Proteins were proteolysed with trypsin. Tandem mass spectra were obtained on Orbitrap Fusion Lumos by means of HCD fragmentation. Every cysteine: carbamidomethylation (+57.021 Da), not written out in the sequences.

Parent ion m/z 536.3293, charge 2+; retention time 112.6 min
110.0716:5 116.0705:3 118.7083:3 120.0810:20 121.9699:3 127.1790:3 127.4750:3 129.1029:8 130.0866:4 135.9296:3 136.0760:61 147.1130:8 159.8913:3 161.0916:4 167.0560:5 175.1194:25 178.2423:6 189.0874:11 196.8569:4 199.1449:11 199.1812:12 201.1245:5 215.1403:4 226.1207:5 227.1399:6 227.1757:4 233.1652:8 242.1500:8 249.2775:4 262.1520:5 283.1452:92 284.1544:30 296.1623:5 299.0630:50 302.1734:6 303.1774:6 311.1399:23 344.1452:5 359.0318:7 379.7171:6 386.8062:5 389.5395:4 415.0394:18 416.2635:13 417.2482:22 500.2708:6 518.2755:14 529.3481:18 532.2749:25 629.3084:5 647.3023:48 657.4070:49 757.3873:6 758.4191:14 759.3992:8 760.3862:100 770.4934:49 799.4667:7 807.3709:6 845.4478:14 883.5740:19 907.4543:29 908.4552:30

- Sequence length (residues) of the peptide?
  It contains 9 residues.

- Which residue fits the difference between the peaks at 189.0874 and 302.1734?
  Observed difference: 113.0860. Matching residue: leucine or isoleucine (L/I). Residue mass: 113.0841.

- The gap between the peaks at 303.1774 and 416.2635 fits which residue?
  Taking the difference yields 113.0861, in agreement with leucine or isoleucine (L/I), residue mass 113.0841.

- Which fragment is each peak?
    175.1194 y1
  303.1774 y2
  416.2635 y3
  529.3481 y4
  657.4070 y5
  770.4934 y6
  883.5740 y7
  189.0874 b2
  302.1734 b3
  161.0916 a2

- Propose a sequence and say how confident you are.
  STIIQLLQR - confident
Probable co-eluting peptide: YFLDDLER (2+, m/z 535.76): b2 311.1399, y3 417.2482, y4 532.2749, y5 647.3023, y6 760.3862, y7 907.4543